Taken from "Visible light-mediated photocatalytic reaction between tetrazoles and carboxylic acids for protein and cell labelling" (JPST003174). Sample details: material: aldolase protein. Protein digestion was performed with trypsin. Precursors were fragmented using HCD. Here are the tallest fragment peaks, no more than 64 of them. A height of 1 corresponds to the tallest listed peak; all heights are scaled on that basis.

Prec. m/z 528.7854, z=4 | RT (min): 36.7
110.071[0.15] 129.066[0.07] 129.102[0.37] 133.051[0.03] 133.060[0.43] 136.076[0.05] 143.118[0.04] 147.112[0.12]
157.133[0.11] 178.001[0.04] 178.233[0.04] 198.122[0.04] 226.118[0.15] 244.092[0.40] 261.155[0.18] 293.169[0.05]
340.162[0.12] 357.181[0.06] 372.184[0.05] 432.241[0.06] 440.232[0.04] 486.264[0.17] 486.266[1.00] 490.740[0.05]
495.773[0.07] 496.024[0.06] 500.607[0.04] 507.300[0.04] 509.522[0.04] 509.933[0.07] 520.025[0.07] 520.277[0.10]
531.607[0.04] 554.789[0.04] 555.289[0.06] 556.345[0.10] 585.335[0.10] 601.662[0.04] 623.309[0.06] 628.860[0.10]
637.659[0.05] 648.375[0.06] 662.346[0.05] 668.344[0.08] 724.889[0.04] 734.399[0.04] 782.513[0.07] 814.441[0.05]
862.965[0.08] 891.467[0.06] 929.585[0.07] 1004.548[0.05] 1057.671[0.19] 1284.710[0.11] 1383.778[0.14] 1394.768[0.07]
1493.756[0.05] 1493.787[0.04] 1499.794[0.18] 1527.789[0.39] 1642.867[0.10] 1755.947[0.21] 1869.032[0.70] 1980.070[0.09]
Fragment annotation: y_1+ at 147.11; y_2+ at 261.16; y_4+ at 486.27; y_5+ at 585.34; y_5++ at 293.17; y_8++ at 490.74; y_9++ at 554.79; y_12++ at 724.89; y_13+ at 1642.87; y_14+ at 1755.95; y_15+ at 1869.03; b_2+ at 244.09; b_7+ at 891.47; b_8+ at 1004.55; b_12+ at 1527.79; b_12+++ at 509.93; y_1-H2O+ at 129.10; y_3-NH3+ at 372.18; y_16-NH3+ at 1980.07; a_12+ at 1499.79; internal PQ-CO at 198.12; internal PQ at 226.12; internal PQN at 340.16; imm. H at 110.07
Ranking: {"DQLIH[+57.0215]NLLKEEHVPQNK": 0.90}
Mods: carbamidomethylation on H5
Elemental formula: C92H150N28O29
Theoretical neutral mass: 2111.1124 Da
Intensity explained: 60%
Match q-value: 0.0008
Residues whose order the peaks leave open: D1-Q2, N6-L7, E10-H12, P14-Q15